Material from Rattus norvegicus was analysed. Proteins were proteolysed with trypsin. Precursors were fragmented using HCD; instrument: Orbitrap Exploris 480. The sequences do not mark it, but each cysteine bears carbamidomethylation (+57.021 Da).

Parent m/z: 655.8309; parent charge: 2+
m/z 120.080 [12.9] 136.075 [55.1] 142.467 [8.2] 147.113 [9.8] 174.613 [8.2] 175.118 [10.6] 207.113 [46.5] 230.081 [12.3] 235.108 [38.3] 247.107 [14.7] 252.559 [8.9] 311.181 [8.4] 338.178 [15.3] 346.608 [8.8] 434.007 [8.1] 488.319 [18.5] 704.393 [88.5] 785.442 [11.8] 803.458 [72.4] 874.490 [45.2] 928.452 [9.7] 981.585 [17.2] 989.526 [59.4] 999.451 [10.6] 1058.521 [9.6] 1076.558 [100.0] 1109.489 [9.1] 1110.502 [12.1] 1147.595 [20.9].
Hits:
  YASN[Deamidated]AVSESLIR: 99%
Modified residues: deamidation on N4 | Elemental formula: C56H91N15O21 | Calculated mass: 1309.6514 Da | Precursor mass error: -3.2 ppm | Explained intensity: 68% | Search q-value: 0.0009 | Species: Rattus norvegicus | Order not shown by the fragments: N4-A5, S7-E8, S9-I11
Marked peaks: 136.075 [imm(Y)], 175.118 [y1+], 207.113 [a2+], 235.108 [b2+], 488.319 [y4+], 704.393 [y6+], 803.458 [y7+], 989.526 [y9+], 1076.558 [y10+], 1147.595 [y11+]